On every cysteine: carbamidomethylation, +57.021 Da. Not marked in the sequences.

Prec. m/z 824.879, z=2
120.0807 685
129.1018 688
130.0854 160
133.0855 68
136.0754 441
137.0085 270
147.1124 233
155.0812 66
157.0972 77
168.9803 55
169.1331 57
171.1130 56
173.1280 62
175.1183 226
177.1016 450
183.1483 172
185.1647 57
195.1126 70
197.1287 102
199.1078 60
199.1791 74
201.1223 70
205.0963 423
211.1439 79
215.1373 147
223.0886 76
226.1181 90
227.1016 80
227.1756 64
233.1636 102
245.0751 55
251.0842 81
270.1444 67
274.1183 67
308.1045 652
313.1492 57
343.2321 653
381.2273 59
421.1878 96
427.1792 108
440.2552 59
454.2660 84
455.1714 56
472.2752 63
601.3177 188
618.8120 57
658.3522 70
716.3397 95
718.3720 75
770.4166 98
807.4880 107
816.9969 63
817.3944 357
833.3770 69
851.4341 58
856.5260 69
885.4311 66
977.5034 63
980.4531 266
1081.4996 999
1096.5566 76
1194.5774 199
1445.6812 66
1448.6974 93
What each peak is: 147.1124 [y1], 343.2321 [y3], 472.2752 [y4], 601.3177 [y5], 716.3397 [y6], 817.3944 [y7], 980.4531 [y8], 1081.4996 [y9], 1194.5774 [y10], 308.1045 [b2], 455.1714 [b3], 129.1018 [y1-H2O], 130.0854 [y1-NH3], 454.2660 [y4-H2O], 427.1792 [a3], 169.1331 [internal PV-CO], 197.1287 [internal PV], 199.1078 [internal EP-CO], 215.1373 [internal IT], 227.1016 [internal EP], 245.0751 [internal DE], 421.1878 [internal CFI], 120.0807 [imm. F], 136.0754 [imm. Y]
Peptide call: FCFITYTDEEPVK
Est. probability: 99%
Modified residues: only the fixed ones
Elemental formula: C76H109N15O24S
Bond coverage: 10 of 12
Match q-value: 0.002
Precursor neutral mass: 1647.743 Da

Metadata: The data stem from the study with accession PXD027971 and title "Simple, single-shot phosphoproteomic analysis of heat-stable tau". The study covers Macaca mulatta and Rattus norvegicus. Proteins were subjected to digestion with trypsin. Acquired on Q Exactive.